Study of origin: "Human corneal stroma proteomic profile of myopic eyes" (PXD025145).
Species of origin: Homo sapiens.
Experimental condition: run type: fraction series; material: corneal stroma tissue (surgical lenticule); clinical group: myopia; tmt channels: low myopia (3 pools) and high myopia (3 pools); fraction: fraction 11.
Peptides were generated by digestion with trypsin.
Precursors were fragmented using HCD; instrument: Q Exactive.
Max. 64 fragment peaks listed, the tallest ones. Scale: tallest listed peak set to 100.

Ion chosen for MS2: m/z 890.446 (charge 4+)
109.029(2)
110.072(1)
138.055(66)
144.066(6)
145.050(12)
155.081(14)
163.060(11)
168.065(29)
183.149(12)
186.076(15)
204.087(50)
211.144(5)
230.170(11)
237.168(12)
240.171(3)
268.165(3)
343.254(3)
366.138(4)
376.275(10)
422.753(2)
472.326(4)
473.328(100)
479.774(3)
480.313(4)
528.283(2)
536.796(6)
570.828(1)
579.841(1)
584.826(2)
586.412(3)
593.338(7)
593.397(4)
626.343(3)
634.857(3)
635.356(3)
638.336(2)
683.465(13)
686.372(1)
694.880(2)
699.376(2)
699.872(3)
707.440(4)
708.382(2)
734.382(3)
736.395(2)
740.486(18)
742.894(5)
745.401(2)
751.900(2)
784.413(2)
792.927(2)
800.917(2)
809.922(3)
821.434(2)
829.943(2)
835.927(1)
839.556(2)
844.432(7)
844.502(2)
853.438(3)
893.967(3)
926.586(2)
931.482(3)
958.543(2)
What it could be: none found